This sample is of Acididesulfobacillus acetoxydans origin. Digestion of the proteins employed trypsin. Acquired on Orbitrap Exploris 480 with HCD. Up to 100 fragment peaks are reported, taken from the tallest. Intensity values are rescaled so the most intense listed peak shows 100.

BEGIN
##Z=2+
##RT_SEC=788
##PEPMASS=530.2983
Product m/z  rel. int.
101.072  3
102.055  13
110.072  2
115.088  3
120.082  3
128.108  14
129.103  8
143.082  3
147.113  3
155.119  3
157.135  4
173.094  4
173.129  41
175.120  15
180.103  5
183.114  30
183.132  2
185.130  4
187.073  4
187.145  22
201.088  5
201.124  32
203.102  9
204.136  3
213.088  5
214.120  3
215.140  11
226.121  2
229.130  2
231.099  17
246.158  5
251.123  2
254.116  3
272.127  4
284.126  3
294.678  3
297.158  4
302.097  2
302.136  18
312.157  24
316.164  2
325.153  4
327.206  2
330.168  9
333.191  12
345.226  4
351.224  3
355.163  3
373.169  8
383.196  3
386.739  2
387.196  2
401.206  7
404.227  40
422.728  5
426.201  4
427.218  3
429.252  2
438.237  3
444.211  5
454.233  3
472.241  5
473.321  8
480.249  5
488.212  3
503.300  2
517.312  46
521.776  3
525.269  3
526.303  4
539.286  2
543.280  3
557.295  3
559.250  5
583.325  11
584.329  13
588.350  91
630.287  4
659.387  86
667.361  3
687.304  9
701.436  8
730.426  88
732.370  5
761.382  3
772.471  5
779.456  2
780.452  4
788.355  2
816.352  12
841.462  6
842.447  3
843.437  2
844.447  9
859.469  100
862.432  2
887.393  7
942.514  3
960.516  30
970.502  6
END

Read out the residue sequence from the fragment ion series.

Neutral mass 1058.582 Da (precursor m/z 530.2983, 2+).

y ions: C-terminus first, starting mass water plus a proton (19.018):
y1 175.120: +156.102 = R
y2 246.158: +71.038 = A
y3 333.191: +87.033 = S
y4 404.227: +71.036 = A
y5 517.312: +113.085 = L/I
y6 588.350: +71.038 = A
y7 659.387: +71.037 = A
y8 730.426: +71.039 = A
y9 859.469: +129.043 = E
y10 960.516: +101.047 = T
From the last y ion to the intact peptide (MH+): 99.07 = V

b series, read from the N-terminus, beginning at a proton (1.007):
b2 201.124: +200.117 = possibly L/I + S, or T + V (order not shown)
b3 330.168: +129.044 = E
b4 401.206: +71.038 = A
b5 472.241: +71.035 = A
b6 543.280: +71.039 = A

The spectrum matches VTEAAALASAR, whose calculated mass is 1058.572 Da. These steps cannot tell L from I.

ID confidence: near certain
Fragment assignments: 102.055 = imm. E, 115.088 = int(AA-CO), 143.082 = int(AA), 157.135 = int(AL-CO), 173.094 = int(EA-CO), 173.129 = a2, 175.120 = y1, 183.114 = b2-H2O, 185.130 = int(AL), 201.088 = int(EA), 201.124 = b2, 203.102 = int(TE-CO), 213.088 = int(TE-H2O), 214.120 = int(AAA), 229.130 = y2-NH3, 231.099 = int(TE), 246.158 = y2, 254.116 = int(EAA-H2O), 272.127 = int(EAA), 284.126 = int(TEA-H2O), 294.678 = y6(2+), 302.136 = int(TEA), 312.157 = b3-H2O, 316.164 = y3-NH3, 327.206 = int(AAAL), 330.168 = b3, 333.191 = y3, 383.196 = b4-H2O, 401.206 = b4, 404.227 = y4, 454.233 = b5-H2O, 472.241 = b5, 517.312 = y5, 525.269 = b6-H2O, 543.280 = b6, 588.350 = y6, 659.387 = y7, 730.426 = y8, 841.462 = y9-H2O, 842.447 = y9-NH3, 859.469 = y9, 942.514 = y10-H2O, 960.516 = y10
Another precursor seems to contribute: TRDDAAGEALDKVAR, 3+, precursor 529.94. Ions: 345.226 = y3, 473.321 = y4, 488.212 = b4, 559.250 = b5, 630.287 = b6, 701.436 = y6, 772.471 = y7, 816.352 = b8, 887.393 = b9